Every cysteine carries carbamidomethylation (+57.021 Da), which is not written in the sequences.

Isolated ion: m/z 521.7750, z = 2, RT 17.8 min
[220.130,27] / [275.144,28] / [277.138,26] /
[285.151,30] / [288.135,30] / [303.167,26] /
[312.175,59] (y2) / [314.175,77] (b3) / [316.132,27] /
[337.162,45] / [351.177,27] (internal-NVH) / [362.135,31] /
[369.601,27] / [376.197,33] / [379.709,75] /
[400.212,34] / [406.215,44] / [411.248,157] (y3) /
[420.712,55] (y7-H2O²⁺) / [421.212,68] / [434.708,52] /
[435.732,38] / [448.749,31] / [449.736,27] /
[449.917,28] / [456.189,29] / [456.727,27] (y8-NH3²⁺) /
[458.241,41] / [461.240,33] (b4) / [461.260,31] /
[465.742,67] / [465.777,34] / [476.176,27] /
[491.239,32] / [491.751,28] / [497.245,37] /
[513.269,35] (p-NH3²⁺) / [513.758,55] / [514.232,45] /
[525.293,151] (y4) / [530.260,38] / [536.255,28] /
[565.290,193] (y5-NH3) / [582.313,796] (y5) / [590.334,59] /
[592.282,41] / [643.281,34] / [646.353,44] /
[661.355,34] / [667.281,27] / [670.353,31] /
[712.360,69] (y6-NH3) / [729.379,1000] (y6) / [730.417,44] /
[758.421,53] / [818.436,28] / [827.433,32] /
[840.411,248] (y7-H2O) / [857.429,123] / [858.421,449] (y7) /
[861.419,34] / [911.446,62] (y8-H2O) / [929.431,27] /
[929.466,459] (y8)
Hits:
1. LAEFGNVHR 0.99
Modified residues: none
Precursor mass error: -0.1 ppm
Measured neutral mass: 1041.535 Da
Stretches of unproven order: H8-R9

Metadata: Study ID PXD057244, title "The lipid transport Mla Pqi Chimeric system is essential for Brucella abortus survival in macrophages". The analysed material came from Brucella abortus. The sample: material: cell lysate; extract: Strep-tag affinity pull-down of MpcA (MagStrep XT beads). Protease for the digest: trypsin. The instrument used was timsTOF Pro.